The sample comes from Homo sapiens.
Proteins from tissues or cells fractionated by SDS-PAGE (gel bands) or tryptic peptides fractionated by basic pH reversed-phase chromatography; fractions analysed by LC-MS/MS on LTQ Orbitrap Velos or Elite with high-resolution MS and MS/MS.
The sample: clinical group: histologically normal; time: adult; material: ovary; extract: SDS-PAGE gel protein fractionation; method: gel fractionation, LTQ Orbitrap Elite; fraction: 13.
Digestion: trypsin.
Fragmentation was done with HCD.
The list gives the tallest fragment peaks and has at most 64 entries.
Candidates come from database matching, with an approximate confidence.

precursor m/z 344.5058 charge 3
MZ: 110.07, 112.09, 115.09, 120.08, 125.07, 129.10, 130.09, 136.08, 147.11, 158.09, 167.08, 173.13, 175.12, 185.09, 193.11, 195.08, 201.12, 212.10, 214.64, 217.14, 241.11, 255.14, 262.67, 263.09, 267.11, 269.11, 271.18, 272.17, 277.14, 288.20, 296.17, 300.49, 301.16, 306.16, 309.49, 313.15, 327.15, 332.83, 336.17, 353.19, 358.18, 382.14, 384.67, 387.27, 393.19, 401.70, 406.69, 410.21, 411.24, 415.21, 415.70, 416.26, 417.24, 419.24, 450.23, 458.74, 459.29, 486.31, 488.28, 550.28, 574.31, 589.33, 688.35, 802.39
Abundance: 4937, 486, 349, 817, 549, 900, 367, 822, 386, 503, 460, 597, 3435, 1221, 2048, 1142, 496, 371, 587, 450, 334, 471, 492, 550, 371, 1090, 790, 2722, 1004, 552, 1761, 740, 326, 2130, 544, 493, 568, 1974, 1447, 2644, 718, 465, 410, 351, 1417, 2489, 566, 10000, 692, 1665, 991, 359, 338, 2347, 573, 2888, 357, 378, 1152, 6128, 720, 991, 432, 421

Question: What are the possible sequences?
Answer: DPNNYRPR (confident, 99%)

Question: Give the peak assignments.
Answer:
mz,ion
112.09,Imm-R-NH3
136.08,Imm-Y
158.09,y1-NH3
175.12,y1
185.09,a2
195.08,b2-H2O
212.10,internal PN
214.64,y3^2
255.14,y2-NH3
272.17,y2
296.17,y4^2
306.16,y7^3
353.19,y5^2
401.70,y6-NH3^2
410.21,y6^2
411.24,y3-NH3
450.23,y7-NH3^2
458.74,y7^2
574.31,y4-NH3
688.35,y5-NH3
802.39,y6-NH3